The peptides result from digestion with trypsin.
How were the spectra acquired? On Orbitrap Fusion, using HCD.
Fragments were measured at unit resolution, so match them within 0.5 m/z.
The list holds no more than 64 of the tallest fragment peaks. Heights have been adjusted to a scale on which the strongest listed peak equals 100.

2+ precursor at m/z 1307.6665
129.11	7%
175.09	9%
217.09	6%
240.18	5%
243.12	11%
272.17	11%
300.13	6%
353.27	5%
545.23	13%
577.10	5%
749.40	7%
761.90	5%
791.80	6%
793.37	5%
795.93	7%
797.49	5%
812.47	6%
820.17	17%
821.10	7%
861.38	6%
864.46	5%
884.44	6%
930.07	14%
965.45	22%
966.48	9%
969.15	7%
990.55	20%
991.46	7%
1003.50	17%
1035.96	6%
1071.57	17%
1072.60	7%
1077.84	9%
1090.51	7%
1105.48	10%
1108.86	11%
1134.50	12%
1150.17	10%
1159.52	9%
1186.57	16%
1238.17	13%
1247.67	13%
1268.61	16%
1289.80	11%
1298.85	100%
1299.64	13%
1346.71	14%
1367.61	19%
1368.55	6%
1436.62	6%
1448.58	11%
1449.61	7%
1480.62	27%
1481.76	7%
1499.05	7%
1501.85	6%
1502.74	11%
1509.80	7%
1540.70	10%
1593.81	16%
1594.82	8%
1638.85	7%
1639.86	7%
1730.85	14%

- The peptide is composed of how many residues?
  Residue count: 23.

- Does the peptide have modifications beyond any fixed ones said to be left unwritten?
  No, none.

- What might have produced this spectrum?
  ELGVNQDKHLIVYDEGNLFSAPR
Probability: 0.99

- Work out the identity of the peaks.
  175.09 y1, 243.12 b2, 272.17 y2 or a3, 300.13 b3, 797.49 y14^2, 861.38 y8, 884.44 b8, 930.07 y16^2, 990.55 y9, 991.46 y9 M+1, 1003.50 b9-H2O, 1105.48 y10, 1108.86 y19^2, 1134.50 b10, 1186.57 y21^2, 1247.67 b11, 1268.61 y11, 1298.85 p-H2O^2, 1346.71 b12, 1367.61 y12, 1368.55 y12 M+1, 1480.62 y13, 1509.80 b13, 1593.81 y14, 1594.82 y14 M+1, 1730.85 y15

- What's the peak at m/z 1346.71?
  The ion observed at m/z 1346.71 is b12. It represents the first 12 residues (ELGVNQDKHLIV), charge 1+.

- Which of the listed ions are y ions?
  y1, y8, y9, y10, y11, y12, y13, y14, y15, y16, y19 and y21.

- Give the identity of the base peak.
  At m/z 1298.85 the ion is p-H2O^2, which denotes the whole peptide after loss of water.